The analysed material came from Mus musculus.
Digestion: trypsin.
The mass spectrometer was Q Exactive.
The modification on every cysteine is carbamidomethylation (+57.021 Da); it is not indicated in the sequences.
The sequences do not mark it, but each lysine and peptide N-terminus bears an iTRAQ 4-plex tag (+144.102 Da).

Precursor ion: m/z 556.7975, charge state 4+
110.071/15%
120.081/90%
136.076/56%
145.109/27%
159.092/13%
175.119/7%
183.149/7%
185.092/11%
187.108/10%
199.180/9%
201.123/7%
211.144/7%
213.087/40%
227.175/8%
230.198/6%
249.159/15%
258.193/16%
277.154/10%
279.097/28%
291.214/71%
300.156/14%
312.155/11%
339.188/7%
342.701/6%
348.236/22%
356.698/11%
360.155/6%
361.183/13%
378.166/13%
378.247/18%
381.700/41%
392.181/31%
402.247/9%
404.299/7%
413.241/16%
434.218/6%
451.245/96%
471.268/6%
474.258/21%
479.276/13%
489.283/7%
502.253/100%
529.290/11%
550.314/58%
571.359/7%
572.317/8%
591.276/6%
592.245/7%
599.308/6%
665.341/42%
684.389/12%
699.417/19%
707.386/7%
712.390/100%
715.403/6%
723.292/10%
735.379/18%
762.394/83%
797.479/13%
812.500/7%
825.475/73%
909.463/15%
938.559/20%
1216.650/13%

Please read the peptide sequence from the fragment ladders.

Precursor neutral mass is 2223.161 Da (m/z 556.7975, charge state 4+).

Beginning at water plus a proton (19.018), read the y ions from the C-terminus:
y1 291.214: +272.196 = K(+144.10)
y2 451.245: +160.031 = C(+57.02)
y3 550.314: +99.069 = V
y4 665.341: +115.027 = D
y5 762.394: +97.053 = P
y6 909.463: +147.069 = F
MH+ - last y ion: 1314.71 = an unassigned stretch

Beginning at a proton (1.007), read the b ions from the N-terminus:
b2 339.188: +338.181 = a gap (could be G + H, after taking off the terminal +144.10, in either order)
b3 502.253: +163.065 = Y
b4 599.308: +97.055 = P
b5 712.390: +113.082 = L/I
b6 825.475: +113.085 = L/I
b7 938.559: +113.084 = L/I
b9 1216.650: +278.091 = a gap (could be D + Y, or F + M, or M + M(+15.99), in either order)

Across the two ladders, b 1216.650 to the complement of y 909.463: 99.06 = V

So far the sequence reads (338.181 Da)YPLLL(278.091 Da)VFPDVCK, with masses in place of the unread parts. L is written for L/I.

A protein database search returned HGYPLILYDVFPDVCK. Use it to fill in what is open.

The gap of 338.181 is (itraq4)-HG, calculated 338.182.
The gap of 278.091 is YD, calculated 278.090.
Its calculated mass is 2223.164 Da, and the precursor gives 2223.161.

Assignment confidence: near certain, 99%
Explained peaks: 291.214 is y1 | 451.245 is y2 | 550.314 is y3 | 665.341 is y4 | 762.394 is y5 | 381.700 is y5^2+ | 909.463 is y6 | 339.188 is b2 | 502.253 is b3 | 599.308 is b4 | 300.156 is b4^2+ | 712.390 is b5 | 356.698 is b5^2+ | 825.475 is b6 | 413.241 is b6^2+ | 938.559 is b7 | 1216.650 is b9 | 434.218 is y2-NH3 | 474.258 is a3 | 797.479 is a6 | 183.149 is PL-CO internal | 185.092 is PD-CO internal | 199.180 is LI-CO internal | 211.144 is PL internal | 213.087 is PD internal | 227.175 is LI internal | 249.159 is LY-CO internal | 277.154 is LY internal | 279.097 is YD internal | 312.155 is PDV internal | 360.155 is FPD internal | 378.166 is YDV internal | 392.181 is LYD internal | 715.403 is PLILYD internal | 110.071 is immonium H | 120.081 is immonium F | 136.076 is immonium Y | 145.109 is whole tag